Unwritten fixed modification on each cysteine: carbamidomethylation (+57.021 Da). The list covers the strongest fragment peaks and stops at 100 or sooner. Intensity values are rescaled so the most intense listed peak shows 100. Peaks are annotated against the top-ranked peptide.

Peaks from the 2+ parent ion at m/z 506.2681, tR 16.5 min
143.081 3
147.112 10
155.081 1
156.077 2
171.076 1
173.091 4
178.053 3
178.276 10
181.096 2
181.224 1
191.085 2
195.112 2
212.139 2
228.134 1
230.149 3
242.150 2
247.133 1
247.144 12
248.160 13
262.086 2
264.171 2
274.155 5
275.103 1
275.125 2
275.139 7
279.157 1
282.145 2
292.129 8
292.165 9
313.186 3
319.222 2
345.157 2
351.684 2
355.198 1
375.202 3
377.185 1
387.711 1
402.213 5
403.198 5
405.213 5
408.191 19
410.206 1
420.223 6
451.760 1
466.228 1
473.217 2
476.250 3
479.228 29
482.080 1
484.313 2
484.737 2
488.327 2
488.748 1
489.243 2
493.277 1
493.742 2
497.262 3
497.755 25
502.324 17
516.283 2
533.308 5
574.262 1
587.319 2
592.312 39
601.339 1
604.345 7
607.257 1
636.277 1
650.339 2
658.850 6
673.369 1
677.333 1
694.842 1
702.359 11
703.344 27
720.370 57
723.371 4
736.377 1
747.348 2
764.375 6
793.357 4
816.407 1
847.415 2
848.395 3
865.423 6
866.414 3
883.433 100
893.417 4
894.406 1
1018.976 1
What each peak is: [(147.112, "y1"), (248.160, "y2"), (408.191, "y3"), (479.228, "y4"), (592.312, "y5"), (720.370, "y6"), (883.433, "y7"), (292.165, "b2"), (420.223, "b3"), (533.308, "b4"), (604.345, "b5"), (764.375, "b6"), (865.423, "b7"), (230.149, "y2-18"), (702.359, "y6-18"), (703.344, "y6-17"), (351.684, "y6-18^2"), (866.414, "y7-17"), (274.155, "b2-18"), (275.139, "b2-17"), (402.213, "b3-18"), (403.198, "b3-17"), (516.283, "b4-17"), (587.319, "b5-17"), (747.348, "b6-17"), (847.415, "b7-18"), (848.395, "b7-17"), (264.171, "a2"), (736.377, "a6"), (497.262, "p-18^2"), (497.755, "p-17^2"), (242.150, "internal QL"), (262.086, "internal CT"), (292.129, "internal YQ"), (313.186, "internal QLA"), (345.157, "internal LAC"), (405.213, "internal YQL"), (473.217, "internal QLAC"), (476.250, "internal YQLA")]
Peptide candidates:
* KYQLACTK	high, 99%
Error: -0.3 ppm
Intensity explained: 78%
Cleavages seen: 7 of 7
Stretches of unproven order: none

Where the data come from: Organisms in this study: Homo sapiens and Mus musculus. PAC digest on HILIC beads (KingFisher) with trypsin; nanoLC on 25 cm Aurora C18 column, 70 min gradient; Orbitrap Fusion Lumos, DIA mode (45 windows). Sample details: genotype: JMJD5 catalytically dead mutant. Peptides were generated by digestion with trypsin. Tandem mass spectra were obtained on Orbitrap Fusion Lumos by means of HCD fragmentation.